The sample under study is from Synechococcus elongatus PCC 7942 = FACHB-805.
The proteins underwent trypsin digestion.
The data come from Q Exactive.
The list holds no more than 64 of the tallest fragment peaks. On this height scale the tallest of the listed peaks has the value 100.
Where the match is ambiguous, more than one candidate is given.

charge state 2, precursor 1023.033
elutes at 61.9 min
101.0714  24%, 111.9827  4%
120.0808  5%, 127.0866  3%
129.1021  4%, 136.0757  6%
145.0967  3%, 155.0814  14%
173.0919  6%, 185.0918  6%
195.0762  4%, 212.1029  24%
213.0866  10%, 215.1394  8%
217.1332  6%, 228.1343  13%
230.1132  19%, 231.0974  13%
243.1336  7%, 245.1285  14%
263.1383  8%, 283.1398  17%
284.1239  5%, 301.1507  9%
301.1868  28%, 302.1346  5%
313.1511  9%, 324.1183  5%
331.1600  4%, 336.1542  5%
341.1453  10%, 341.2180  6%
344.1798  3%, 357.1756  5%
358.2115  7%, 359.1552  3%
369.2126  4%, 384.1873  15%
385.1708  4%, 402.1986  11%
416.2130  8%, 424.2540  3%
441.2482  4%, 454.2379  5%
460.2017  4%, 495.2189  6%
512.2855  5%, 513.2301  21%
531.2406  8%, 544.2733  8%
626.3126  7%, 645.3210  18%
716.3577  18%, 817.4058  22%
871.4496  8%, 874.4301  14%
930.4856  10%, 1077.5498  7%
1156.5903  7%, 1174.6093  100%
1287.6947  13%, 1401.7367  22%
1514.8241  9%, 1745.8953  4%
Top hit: ATQTEINLPFITATQDGPK
Confidence in the match: 99%
Modified residues: none; Formula: C90H145N23O31; Intensity explained: 87%; Backbone bonds with an ion: 15 of 18; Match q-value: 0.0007; Neutral mass: 2044.051 Da; Cleavage: one end was not made by the enzyme; Order not shown by the fragments: A1-T2, G17-K19
Fragment ions:
m/z 301.19: y3
m/z 416.21: y4
m/z 544.27: y5
m/z 645.32: y6
m/z 716.36: y7
m/z 817.41: y8
m/z 930.49: y9
m/z 1077.55: y10
m/z 1174.61: y11
m/z 1287.69: y12
m/z 1401.74: y13
m/z 1514.82: y14
m/z 173.09: b2
m/z 301.15: b3
m/z 402.20: b4
m/z 531.24: b5
m/z 871.45: b8
m/z 129.10: y1-H2O
m/z 1156.59: y11-H2O
m/z 155.08: b2-H2O
m/z 283.14: b3-H2O
m/z 284.12: b3-NH3
m/z 384.19: b4-H2O
m/z 385.17: b4-NH3
m/z 513.23: b5-H2O
m/z 626.31: b6-H2O
m/z 145.10: a2
m/z 212.10: int(TQ-H2O)
m/z 213.09: int(TE-H2O)
m/z 215.14: int(IT)
m/z 217.13: int(PF-CO)
m/z 228.13: int(IN)
m/z 230.11: int(TQ)
m/z 231.10: int(TE)
m/z 243.13: int(EI)
m/z 245.13: int(PF)
m/z 313.15: int(TQT-H2O)
m/z 331.16: int(TQT)
m/z 341.15: int(QTE-H2O)
m/z 341.22: int(INL)
m/z 344.18: int(TEI)
m/z 357.18: int(EIN)
m/z 358.21: int(LPF)
m/z 359.16: int(QTE)
m/z 460.20: int(TQTE)
m/z 101.07: Imm-Q
m/z 120.08: Imm-F